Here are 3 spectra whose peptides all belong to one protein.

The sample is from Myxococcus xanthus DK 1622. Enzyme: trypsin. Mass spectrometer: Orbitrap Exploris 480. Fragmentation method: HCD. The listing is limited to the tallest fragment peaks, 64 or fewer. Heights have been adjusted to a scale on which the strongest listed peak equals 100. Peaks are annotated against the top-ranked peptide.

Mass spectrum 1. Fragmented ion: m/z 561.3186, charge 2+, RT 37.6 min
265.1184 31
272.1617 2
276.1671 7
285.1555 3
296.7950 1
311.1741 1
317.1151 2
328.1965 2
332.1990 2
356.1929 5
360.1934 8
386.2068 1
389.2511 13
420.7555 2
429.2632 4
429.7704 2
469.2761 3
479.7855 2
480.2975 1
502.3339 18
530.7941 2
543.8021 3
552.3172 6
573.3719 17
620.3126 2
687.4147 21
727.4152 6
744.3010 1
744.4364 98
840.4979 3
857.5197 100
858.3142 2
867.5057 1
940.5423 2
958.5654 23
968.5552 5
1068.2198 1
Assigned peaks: 276.17 is y2 +TR | 389.25 is y3 +L | 502.33 is y4 +L | 573.37 is y5 +A | 687.41 is y6 +N | 744.44 is y7 +G | 857.52 is y8 +L | 429.26 is y8²⁺ | 958.57 is y9 +T | 479.79 is y9²⁺ | 265.12 is b2 +YT | 727.42 is y7-NH3 | 840.50 is y8-NH3 | 360.19 is b3-H2O | 552.32 is precursor-H2O²⁺ | 272.16 is int. TLG | 285.16 is int. LGN | 356.19 is int. LGNA
Shortlist:
  YTLGNALLTR (secure)

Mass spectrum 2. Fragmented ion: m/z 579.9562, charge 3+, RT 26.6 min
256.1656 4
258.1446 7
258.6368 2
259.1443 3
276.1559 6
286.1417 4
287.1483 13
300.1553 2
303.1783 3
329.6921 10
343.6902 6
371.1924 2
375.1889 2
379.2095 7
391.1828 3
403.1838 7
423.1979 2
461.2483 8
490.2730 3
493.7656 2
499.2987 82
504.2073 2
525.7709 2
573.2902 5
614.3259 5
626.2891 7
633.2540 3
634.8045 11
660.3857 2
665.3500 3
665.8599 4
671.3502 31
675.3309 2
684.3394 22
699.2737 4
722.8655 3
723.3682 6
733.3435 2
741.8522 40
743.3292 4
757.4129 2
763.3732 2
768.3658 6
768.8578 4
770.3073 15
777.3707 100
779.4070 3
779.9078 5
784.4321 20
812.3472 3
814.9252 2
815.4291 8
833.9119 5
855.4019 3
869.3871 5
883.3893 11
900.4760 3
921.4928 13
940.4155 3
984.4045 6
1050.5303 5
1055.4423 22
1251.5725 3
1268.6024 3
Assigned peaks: 303.18 is y2 +QR | 499.30 is y4 +PV | 614.33 is y5 +D | 671.35 is y6 +G | 784.43 is y7 +L | 921.49 is y8 +H | 461.25 is y8²⁺ | 1050.53 is y9 +E | 525.77 is y9²⁺ | 1268.60 is y10 +W[Dioxidation] | 634.80 is y10²⁺ | 684.34 is y11²⁺ +V | 741.85 is y12²⁺ +D | 777.37 is y13²⁺ +A | 833.91 is y14²⁺ +L | 256.17 is b3 +ALA | 371.19 is b4 +D | 1251.57 is y10-NH3 | 626.29 is y10-NH3²⁺ | 675.33 is y11-H2O²⁺ | 733.34 is y12-NH3²⁺ | 768.37 is y13-H2O²⁺ | 768.86 is y13-NH3²⁺ | 286.14 is int. ADV | 300.16 is int. LAD | 423.20 is int. HLGD | 504.21 is int. ADVW[Dioxidation]
Shortlist:
  ALADVW[Dioxidation]EHLGDPVQR (probable)

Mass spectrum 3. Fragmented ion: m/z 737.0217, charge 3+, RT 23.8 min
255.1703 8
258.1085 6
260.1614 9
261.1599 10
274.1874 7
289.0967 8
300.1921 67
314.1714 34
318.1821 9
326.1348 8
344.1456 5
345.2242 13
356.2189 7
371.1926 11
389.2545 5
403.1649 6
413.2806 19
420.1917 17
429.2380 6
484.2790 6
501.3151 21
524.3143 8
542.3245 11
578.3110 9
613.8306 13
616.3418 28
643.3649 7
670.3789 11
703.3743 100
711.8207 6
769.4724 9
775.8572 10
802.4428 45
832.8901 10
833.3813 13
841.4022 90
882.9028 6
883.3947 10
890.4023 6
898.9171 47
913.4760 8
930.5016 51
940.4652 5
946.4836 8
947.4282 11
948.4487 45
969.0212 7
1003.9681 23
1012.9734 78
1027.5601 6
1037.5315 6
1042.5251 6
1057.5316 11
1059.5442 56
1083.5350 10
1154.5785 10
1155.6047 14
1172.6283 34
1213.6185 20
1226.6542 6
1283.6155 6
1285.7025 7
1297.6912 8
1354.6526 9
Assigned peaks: 260.16 is y2 +QL | 420.19 is y3 +C[Carbamidomethyl] | 946.48 is y8 | 1083.54 is y9 +H | 1154.58 is y10 +A | 1283.62 is y11 +E | 1354.65 is y12 +A | 841.40 is y15²⁺ +PTE | 898.92 is y16²⁺ +D | 948.45 is y17²⁺ +V | 1012.97 is y18²⁺ +E | 314.17 is b3 +AIE | 403.16 is y3-NH3 | 832.89 is y15-NH3²⁺ | 890.40 is y16-NH3²⁺ | 1003.97 is y18-H2O²⁺ | 258.11 is int. DAA | 326.13 is int. EVD-H2O | 344.15 is int. EVD | 371.19 is int. DAAL
Shortlist:
  AIEVDPTEAEAHRDAALC[Carbamidomethyl]QL (secure)

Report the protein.
Tetratricopeptide repeat protein (MXAN_3218, Q1D7F6).

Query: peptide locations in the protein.
AIEVDPTEAEAHRDAALCQL (65-84), YTLGNALLTR (117-126), ALADVWEHLGDPVQR (159-173).

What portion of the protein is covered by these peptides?
The peptides include 45 of the 188 residues of the protein (24%).